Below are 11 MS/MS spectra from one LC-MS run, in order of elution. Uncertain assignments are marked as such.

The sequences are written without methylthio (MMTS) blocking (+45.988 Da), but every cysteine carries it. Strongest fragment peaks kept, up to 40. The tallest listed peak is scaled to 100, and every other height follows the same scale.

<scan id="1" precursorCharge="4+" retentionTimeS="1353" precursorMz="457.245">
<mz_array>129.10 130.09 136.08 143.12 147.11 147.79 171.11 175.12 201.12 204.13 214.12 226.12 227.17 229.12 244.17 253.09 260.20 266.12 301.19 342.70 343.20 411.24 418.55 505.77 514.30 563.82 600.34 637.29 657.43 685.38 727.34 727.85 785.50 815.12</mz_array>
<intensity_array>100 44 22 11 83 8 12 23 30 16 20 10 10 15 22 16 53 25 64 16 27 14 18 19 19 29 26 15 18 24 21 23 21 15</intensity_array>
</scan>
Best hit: unknown

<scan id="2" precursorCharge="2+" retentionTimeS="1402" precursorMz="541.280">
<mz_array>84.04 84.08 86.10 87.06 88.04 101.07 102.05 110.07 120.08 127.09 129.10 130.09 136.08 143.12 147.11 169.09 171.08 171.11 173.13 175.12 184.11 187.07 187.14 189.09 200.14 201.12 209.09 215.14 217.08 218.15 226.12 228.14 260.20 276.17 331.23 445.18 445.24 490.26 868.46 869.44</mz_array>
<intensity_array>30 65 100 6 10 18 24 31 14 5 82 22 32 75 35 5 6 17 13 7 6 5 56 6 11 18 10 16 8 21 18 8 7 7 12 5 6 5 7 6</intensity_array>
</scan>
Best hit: not identified

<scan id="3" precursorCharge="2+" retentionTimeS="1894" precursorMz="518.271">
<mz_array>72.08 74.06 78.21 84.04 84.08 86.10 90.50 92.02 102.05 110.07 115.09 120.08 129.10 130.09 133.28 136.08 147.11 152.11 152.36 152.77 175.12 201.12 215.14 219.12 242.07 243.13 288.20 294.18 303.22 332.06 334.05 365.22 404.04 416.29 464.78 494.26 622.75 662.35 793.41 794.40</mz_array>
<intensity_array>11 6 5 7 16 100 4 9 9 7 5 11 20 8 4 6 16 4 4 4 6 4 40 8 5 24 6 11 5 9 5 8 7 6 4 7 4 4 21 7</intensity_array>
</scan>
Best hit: LEEAVEAFK
Conf.: fairly high, 85%
Matched intensity: 69%
Bonds covered: 5 of 8
Annotation:
- y1 +K, 147.11
- y2 +F, 294.18
- y3 +A, 365.22
- y4 +E, 494.26
- y7 +EAV, 793.41
- b2 +LE, 243.13
- y1-H2O, 129.10
- y1-NH3, 130.09
- a2, 215.14
- immonium V, 72.08
- immonium E-H2O, 84.04
- immonium K-NH3, 84.08
- immonium L/I, 86.10
- immonium E, 102.05
- immonium F, 120.08

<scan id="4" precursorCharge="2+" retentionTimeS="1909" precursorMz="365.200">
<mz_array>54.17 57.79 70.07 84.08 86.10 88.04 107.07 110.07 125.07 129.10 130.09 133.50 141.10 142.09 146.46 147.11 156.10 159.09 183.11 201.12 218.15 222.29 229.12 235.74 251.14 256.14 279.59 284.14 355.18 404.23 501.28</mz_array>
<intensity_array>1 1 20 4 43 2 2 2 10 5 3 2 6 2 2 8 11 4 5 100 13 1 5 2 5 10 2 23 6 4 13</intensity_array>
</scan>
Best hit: unidentified

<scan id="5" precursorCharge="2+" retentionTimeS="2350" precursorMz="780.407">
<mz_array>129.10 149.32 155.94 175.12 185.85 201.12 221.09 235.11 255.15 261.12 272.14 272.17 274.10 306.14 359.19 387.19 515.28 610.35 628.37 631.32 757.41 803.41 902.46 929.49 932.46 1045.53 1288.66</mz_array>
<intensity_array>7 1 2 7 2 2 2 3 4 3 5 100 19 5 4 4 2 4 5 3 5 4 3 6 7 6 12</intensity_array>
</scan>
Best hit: none found

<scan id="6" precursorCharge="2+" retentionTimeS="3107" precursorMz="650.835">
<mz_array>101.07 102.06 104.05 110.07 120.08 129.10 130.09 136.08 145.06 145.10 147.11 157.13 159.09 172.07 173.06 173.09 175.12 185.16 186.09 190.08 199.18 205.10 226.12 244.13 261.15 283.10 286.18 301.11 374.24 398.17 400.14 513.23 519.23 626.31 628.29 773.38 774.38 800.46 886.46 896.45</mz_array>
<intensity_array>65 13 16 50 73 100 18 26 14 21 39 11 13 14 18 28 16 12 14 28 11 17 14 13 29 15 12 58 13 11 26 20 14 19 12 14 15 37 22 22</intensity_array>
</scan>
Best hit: DGQILCHLINK with an M+1 precursor
Conf.: fairly high, 90%
Matched intensity: 54%
Bonds covered: 7 of 10
Annotation:
- y1 +K, 147.11
- y2 +N, 261.15
- y3 +I, 374.24
- y6 +CHL, 773.38
- y7 +L, 886.46
- b2 +DG, 173.06
- b3 +Q, 301.11
- y1-H2O, 129.10
- y1-NH3, 130.09
- y2-NH3, 244.13
- b3-H2O, 283.10
- a2, 145.06
- internal LCH, 400.14
- internal ILCH, 513.23
- immonium Q, 101.07
- immonium H, 110.07
- y6 isotope, 774.38

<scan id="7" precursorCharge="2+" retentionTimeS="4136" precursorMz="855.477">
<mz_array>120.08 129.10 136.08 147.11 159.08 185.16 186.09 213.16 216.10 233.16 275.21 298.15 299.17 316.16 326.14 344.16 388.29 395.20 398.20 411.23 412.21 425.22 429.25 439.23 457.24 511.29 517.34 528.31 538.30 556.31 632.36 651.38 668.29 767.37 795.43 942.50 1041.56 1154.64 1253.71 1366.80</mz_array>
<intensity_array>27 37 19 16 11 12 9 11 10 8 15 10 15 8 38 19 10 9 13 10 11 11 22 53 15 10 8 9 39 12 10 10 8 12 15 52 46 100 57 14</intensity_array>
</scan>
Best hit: VQLNTINFRDYAKK
Conf.: medium, 75%
Annotation:
- y1 +K, 147.11
- y2 +K, 275.21
- b5, 556.31
- y1-H2O, 129.10
- b5-H2O, 538.30
- b6-H2O, 651.38
- a5, 528.31
- internal QLNT, 457.24
- immonium F, 120.08
- immonium Y, 136.08

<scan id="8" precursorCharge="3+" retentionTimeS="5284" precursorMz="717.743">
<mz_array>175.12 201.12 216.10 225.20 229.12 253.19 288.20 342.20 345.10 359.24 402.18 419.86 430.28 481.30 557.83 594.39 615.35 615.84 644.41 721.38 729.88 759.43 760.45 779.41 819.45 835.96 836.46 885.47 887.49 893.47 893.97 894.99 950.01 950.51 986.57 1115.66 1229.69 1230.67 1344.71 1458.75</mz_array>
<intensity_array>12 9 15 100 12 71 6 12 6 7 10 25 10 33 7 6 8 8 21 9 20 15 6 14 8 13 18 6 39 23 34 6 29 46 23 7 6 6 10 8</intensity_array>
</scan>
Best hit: no reliable match

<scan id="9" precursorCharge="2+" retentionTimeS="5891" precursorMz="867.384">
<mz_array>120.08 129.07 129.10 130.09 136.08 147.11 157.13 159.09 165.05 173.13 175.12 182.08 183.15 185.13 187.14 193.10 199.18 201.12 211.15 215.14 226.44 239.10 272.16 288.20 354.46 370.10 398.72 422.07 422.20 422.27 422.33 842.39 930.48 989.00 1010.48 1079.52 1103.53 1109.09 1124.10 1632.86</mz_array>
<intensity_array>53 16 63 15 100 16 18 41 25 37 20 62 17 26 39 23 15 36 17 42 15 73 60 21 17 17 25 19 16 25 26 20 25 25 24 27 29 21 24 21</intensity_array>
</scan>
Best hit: no confident match

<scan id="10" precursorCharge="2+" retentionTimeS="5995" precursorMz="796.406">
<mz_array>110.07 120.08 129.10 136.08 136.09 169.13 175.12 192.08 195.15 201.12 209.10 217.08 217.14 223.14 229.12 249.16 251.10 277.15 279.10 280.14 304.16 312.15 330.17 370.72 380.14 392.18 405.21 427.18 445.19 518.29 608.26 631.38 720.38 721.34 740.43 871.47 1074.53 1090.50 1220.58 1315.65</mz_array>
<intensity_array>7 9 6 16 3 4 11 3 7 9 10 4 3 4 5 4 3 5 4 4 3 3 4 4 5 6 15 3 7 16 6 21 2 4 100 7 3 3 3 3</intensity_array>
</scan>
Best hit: unknown

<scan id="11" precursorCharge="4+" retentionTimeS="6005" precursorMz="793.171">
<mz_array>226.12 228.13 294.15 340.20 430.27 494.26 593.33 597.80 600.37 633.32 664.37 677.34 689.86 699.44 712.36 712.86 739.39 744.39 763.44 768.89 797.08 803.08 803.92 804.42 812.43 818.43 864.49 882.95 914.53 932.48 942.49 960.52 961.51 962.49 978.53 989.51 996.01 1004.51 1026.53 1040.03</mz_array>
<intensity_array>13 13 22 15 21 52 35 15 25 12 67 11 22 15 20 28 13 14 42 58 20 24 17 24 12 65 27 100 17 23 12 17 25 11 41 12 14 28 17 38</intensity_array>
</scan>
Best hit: unknown

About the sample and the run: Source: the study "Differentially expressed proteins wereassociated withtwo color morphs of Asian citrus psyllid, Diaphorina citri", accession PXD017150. This sample is of Diaphorina citri origin. Digestion: trypsin. Data were collected on Q Exactive.